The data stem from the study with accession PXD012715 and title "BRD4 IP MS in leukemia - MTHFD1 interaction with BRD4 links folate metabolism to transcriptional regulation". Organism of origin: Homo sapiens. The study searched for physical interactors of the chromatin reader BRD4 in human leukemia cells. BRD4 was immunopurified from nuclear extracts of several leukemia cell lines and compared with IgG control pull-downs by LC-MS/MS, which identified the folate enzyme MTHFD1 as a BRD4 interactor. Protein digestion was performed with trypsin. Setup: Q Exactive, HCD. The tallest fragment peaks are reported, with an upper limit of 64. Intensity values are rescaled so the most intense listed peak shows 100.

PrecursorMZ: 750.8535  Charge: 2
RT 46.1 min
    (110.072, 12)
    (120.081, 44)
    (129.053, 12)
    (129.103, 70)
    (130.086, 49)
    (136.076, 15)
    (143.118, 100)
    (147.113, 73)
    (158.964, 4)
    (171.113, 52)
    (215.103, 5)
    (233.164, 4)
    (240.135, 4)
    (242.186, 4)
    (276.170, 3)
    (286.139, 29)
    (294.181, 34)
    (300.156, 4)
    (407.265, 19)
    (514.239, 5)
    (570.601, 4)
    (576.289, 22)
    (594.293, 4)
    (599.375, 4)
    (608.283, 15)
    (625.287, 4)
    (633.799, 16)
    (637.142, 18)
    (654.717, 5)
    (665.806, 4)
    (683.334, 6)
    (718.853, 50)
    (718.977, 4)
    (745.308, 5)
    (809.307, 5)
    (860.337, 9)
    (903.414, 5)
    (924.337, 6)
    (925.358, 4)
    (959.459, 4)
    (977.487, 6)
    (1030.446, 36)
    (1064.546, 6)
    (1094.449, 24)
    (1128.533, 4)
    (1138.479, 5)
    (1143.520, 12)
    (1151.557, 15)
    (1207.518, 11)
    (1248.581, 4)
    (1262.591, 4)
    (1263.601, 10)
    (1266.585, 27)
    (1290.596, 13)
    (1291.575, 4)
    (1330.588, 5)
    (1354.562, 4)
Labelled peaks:
ion	m/z
y1	147.113
y2	294.181
y3	407.265
y9	1128.533
y10++	608.283
y11	1330.588
y11++	665.806
b2	171.113
b3	286.139
b10	1094.449
b11	1207.518
y1-H2O	129.103
y1-NH3	130.086
y2-H2O	276.170
y10-CH4SO++	576.289
y11-CH4SO++	633.799
b10-CH4SO	1030.446
b11-CH4SO	1143.520
b12-CH4SO	1290.596
a2	143.118
precursor-CH4SO++	718.853
int(VD)	215.103
F immonium	120.081
Candidates, best first: {"AVDSSSM(ox)REDLFK": "99%"}
Modified residues: oxidation on M7
Elemental formula: C62H101N17O24S
Calculated monoisotopic mass: 1499.6926 Da
Precursor error: -0.1 ppm
Share of listed intensity explained: 75%
Cleavages seen: 6 of 12
Organism: Homo sapiens
Stretches of unproven order: A1-V2, S5-D10